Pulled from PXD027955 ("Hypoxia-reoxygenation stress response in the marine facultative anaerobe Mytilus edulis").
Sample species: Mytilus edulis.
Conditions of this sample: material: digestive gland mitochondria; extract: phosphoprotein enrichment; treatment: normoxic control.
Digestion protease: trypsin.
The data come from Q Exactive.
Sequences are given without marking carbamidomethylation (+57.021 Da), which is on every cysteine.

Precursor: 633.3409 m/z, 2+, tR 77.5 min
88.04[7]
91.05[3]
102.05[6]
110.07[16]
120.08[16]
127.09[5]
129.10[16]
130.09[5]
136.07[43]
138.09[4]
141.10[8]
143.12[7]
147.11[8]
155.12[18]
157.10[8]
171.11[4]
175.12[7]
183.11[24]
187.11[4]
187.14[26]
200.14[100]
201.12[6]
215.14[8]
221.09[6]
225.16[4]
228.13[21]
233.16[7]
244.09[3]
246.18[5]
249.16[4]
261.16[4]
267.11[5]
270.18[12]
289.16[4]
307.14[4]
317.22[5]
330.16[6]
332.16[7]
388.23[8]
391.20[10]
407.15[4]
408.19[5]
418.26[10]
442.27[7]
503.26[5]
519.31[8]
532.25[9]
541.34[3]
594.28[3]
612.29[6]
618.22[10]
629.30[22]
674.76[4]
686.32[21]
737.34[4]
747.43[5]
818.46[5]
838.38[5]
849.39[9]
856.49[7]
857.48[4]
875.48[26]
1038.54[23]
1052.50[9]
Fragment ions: a2 200.14; imm Y 136.07; internal LT-28 187.14; y9 875.48; y10 1038.54; b2 228.13; y1-18 129.10; y4 418.26; b3 391.20; y5 519.31; y1 147.11; internal LT 215.14; internal AV-28 143.12; imm D 88.04; internal DLT 330.16; internal YG 221.09; y1-17 130.09; y8 818.46; y2 246.18; y3 317.22; internal AV 171.11; internal YGAD 407.15; y9-18 857.48; internal GAD 244.09
Top candidate: NLYGADLTTAVK
Assignment confidence: secure
Mods: none
Elemental formula: C56H92N14O19
Calculated monoisotopic mass: 1264.6663 Da
Share of listed intensity explained: 53%
Backbone bonds with an ion: 8 of 11
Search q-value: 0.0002
Source protein: Beta-chimaerin (MEDL_15846, A0A8S3R277)
Species: Mytilus edulis
Neutral mass: 1264.667 Da
Residues whose order the peaks leave open: N1-L2, A5-L7